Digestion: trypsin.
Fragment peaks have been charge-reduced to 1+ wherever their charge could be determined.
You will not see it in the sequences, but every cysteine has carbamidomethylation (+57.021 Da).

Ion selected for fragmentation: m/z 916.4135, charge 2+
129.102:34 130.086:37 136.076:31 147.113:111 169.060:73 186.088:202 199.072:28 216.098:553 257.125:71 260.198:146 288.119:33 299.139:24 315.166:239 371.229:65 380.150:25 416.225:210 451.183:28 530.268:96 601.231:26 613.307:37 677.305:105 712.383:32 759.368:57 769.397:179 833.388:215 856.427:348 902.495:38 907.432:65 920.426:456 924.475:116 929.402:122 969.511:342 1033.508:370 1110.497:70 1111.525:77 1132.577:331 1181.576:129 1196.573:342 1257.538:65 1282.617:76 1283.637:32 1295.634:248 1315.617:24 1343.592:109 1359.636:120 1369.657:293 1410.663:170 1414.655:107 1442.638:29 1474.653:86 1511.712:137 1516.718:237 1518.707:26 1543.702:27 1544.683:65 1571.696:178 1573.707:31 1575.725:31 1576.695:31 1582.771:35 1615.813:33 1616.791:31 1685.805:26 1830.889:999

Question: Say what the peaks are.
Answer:
416.225: y4
530.268: y5
677.305: y6
833.388: y8
920.426: y9
1033.508: y10
1196.573: y11
1359.636: y12
1474.653: y13
1575.725: y14
186.088: b2
257.125: b3
613.307: y6-CH4SO
769.397: y8-CH4SO
856.427: y9-CH4SO
969.511: y10-CH4SO
1132.577: y11-CH4SO
1295.634: y12-CH4SO
1410.663: y13-CH4SO
1511.712: y14-CH4SO
169.060: b2-NH3
288.119: internal-ATD
451.183: internal-ATDY
136.076: Y immonium

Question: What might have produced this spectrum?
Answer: GQATDYYLSGVM(ox)NPSGR (confidence 99%)

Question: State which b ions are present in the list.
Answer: b2 and b3.

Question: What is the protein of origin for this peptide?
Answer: Maternal protein tudor-like isoform X1 (LOC113498000, A0A7E5VZE7, Trichoplusia ni), residues 126 to 142.

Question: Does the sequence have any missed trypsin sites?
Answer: The peptide contains none.